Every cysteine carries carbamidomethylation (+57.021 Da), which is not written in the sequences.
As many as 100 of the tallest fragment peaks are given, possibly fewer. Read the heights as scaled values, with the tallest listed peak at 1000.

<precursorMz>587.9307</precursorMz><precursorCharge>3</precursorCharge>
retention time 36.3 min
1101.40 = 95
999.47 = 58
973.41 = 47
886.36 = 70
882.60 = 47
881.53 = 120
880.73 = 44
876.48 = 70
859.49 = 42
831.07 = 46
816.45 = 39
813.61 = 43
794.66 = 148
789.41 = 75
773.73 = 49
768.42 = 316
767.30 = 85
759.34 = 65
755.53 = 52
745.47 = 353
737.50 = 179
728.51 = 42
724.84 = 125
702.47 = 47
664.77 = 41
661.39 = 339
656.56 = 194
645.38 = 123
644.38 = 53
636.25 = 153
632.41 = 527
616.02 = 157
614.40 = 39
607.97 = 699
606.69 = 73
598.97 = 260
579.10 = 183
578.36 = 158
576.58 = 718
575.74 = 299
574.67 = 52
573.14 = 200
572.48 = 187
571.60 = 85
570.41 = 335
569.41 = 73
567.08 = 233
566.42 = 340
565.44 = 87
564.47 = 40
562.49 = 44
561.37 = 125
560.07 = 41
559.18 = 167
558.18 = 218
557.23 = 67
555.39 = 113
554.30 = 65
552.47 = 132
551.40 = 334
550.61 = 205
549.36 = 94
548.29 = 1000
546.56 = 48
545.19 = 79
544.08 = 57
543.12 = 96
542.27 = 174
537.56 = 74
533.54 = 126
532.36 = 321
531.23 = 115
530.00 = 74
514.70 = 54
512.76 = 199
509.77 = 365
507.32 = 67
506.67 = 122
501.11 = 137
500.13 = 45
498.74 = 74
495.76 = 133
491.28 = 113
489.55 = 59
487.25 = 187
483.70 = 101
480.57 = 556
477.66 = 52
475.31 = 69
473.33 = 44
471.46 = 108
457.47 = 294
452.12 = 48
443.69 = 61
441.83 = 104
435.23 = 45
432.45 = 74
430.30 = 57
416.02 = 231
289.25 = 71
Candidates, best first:
1. NIHE[+14.0157]SCMSQIGW[+15.9949]NR	40%
Precursor neutral mass: 1760.770 Da
Assigned peaks: 289.25 (y2), 443.69 (b7++), 487.25 (b8++), 491.28 (y3), 531.23 (y4-NH3), 542.27 (b9-H2O++), 548.29 (y4), 549.36 (y4 13C), 551.40 (b9++), 598.97 (b10-H2O++), 607.97 (b10++), 636.25 (b11++), 661.39 (y5), 737.50 (b12++), 789.41 (y6), 794.66 (b13++), 876.48 (y7), 886.36 (b7), 973.41 (b8), 1101.40 (b9)

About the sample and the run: In terms of species, the sample is from Homo sapiens. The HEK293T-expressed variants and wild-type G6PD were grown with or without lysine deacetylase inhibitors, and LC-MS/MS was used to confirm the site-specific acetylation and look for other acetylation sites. Sample details: genotype: G6PD site-specific acetyl-lysine K432; extract: in-gel trypsin digest of G6PD band. Protease used: trypsin. How were the spectra acquired? On LTQ Orbitrap, using CID. Fragment m/z values are accurate only to about 0.5.